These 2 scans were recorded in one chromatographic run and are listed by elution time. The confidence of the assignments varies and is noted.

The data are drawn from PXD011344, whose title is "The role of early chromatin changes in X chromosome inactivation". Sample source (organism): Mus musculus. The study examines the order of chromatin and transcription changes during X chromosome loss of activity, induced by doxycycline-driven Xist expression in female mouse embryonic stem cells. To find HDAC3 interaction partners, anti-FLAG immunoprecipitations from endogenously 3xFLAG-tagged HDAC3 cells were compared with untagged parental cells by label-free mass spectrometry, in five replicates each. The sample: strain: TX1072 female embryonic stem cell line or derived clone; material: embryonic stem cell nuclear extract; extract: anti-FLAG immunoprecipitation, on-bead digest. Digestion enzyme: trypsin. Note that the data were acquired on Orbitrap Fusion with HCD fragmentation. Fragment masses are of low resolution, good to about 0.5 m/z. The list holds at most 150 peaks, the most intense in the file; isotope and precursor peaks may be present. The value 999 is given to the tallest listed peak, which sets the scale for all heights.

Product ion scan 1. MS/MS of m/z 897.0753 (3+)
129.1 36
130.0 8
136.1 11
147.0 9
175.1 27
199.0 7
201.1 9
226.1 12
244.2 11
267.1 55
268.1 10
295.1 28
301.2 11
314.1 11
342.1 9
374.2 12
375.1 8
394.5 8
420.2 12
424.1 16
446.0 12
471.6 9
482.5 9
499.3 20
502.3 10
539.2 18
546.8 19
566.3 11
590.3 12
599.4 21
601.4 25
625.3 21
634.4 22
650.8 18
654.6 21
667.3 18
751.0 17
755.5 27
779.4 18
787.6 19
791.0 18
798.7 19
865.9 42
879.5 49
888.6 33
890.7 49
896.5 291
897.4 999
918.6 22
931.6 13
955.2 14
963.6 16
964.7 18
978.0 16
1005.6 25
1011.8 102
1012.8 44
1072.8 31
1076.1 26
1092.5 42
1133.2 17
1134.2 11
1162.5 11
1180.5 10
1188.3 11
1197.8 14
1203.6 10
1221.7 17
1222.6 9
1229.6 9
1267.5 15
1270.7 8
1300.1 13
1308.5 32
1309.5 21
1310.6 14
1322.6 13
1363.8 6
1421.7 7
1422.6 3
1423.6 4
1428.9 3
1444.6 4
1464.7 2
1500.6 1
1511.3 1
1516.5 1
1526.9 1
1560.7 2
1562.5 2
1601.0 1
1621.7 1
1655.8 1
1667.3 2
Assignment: MYEDKPLSSESLSESDCGEVQAKR selected as M+1
Certainty: firm, 99%
Molecular formula: C110H178N30O44S2 | Calculated mass: 2687.2055 Da | Matched intensity: 23% | Bond coverage: 17 of 23 | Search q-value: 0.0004 | Measured neutral mass: 2688.204 Da (M+1 peak)
Assigned peaks: 136.1 is Y immonium; 175.1 is y1; 267.1 is a2; 295.1 is b2; 301.2 is y5^2; 374.2 is y3; 394.5 is y7^2; 424.1 is b3; 446.0 is y8^2; 502.3 is y4; 539.2 is b4; 601.4 is y5; 634.4 is b11^2; 667.3 is b5; 787.6 is y7; 964.7 is b8; 1005.6 is y9; 1011.8 is y19^2; 1092.5 is y10; 1133.2 is y21^2; 1162.5 is b10-18; 1180.5 is b10; 1197.8 is y22^2; 1203.6 is y11-18; 1221.7 is y11; 1222.6 is y11+i; 1267.5 is b11; 1308.5 is y12; 1309.5 is y12+i; 1363.8 is b12-17; 1421.7 is y13; 1422.6 is y13+i

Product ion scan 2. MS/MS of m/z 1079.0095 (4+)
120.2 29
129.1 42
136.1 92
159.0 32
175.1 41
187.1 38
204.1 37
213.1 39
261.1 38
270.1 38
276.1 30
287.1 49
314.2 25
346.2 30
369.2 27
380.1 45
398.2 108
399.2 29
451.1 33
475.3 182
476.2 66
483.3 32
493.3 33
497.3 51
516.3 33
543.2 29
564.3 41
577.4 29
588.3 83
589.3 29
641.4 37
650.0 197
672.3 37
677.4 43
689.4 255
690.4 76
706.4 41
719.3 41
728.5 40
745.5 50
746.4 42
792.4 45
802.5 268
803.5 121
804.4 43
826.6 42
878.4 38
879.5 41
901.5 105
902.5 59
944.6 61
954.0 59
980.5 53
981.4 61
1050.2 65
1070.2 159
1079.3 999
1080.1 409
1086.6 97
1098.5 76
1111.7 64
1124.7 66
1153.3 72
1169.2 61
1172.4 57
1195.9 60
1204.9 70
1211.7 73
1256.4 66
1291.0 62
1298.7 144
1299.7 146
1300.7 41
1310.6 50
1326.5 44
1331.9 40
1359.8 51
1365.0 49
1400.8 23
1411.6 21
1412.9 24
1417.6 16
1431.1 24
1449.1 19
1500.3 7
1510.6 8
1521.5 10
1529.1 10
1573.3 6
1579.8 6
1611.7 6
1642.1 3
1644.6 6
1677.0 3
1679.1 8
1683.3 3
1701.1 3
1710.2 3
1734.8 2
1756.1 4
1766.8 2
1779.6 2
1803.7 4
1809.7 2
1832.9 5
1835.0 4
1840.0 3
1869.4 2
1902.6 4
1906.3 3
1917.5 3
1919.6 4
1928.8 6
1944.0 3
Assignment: no confident match
Measured neutral mass: 4312.009 Da